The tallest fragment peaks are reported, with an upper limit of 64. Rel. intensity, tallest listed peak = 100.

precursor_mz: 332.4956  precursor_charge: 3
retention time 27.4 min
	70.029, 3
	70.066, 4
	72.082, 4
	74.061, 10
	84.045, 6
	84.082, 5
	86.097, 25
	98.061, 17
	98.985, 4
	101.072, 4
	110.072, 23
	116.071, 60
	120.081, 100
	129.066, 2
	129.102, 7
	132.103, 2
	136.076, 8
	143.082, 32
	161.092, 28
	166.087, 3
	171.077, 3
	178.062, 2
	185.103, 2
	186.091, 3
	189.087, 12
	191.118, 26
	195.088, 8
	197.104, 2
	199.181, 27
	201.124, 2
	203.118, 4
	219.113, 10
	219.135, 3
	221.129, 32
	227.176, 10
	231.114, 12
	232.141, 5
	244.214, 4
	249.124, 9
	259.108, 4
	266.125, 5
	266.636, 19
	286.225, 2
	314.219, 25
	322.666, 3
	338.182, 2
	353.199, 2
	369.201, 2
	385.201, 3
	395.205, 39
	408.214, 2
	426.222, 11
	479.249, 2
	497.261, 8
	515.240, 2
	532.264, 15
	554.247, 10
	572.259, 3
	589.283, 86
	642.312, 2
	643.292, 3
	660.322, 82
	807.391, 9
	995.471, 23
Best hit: STFAGHGRY [near certain]
Molecular formula: C44H62N14O13 | Calculated monoisotopic mass: 994.4621 Da | Cleavages seen: 6 of 8 | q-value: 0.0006 | Protein match: Lysosomal alpha-glucosidase (GAA, P10253) | Residues: 601-609 | Precursor neutral mass: 994.465 Da | Order not shown by the fragments: S1-T2, R8-Y9
Ion assignments:
m/z 74.061: T immonium
m/z 101.072: internal AG-CO
m/z 110.072: H immonium
m/z 120.081: F immonium
m/z 129.066: internal AG
m/z 136.076: Y immonium
m/z 161.092: a2
m/z 171.077: b2-H2O
m/z 189.087: b2
m/z 191.118: internal FA-CO
m/z 195.088: internal GH
m/z 219.113: internal FA
m/z 221.129: internal TF-CO
m/z 231.114: internal TF-H2O
m/z 249.124: internal TF
m/z 266.125: internal AGH
m/z 266.636: y4++
m/z 338.182: y2
m/z 395.205: y3
m/z 408.214: internal GHGR
m/z 515.240: y4-NH3
m/z 532.264: y4
m/z 572.259: y5-NH3
m/z 589.283: y5
m/z 643.292: y6-NH3
m/z 660.322: y6
m/z 807.391: y7
m/z 995.471: precursor

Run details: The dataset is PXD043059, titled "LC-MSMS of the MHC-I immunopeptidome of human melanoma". The sample comes from Homo sapiens. The sample: extract: MHC class I immunoprecipitated peptides. Digestion protocol: none (no protease). Instrument: orbitrap.